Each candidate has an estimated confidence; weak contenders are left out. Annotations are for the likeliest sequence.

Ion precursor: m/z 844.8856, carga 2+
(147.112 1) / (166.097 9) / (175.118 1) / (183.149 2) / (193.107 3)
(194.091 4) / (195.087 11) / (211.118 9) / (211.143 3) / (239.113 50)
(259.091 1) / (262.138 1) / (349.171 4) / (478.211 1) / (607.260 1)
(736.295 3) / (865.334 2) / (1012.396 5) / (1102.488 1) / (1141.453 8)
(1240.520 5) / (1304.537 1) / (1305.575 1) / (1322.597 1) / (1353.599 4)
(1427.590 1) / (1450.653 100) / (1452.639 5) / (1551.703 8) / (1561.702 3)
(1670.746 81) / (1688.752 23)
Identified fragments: 147.112 [y1] | 262.138 [y2] | 349.171 [y3] | 478.211 [y4] | 607.260 [y5] | 736.295 [y6] | 865.334 [y7] | 1012.396 [y8] | 1141.453 [y9] | 1240.520 [y10] | 1353.599 [y11] | 1450.653 [y12] | 1551.703 [y13] | 239.113 [b2] | 1322.597 [b11-H2O] | 211.118 [a2] | 1688.752 [parent] | 183.149 [internal-PL-CO] | 211.143 [internal-PL] | 259.091 [internal-EE]
Peptide matches:
#1 HTPLVEFEEEESDK [99%]
Formula: C73H109N17O29 | Calculated mass: 1687.7577 Da | Mass error: -0.6 ppm | Bond coverage: 13 of 13 | Protein match: Methylcrotonoyl-CoA carboxylase subunit alpha, mitochondrial (MCCC1, Q96RQ3) | Protein positions: 708-721 | Protein's organism: Homo sapiens | Measured neutral mass: 1687.757 Da

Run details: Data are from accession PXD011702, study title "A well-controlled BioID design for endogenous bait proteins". The sample material stems from Homo sapiens. Sample conditions: strain: HCT116; material: cells; treatment: doxorubicin and biotin; dose: doxorubicin 1 µM; biotin 50 µM; time: 24 h; medium: McCoy's 5A with dialyzed FBS; extract: streptavidin enrichment of biotinylated proteins. The proteins underwent trypsin digestion. Mass spectrometer: Q Exactive. Fragment m/z values are singly charged equivalents where a charge could be assigned, and as recorded otherwise.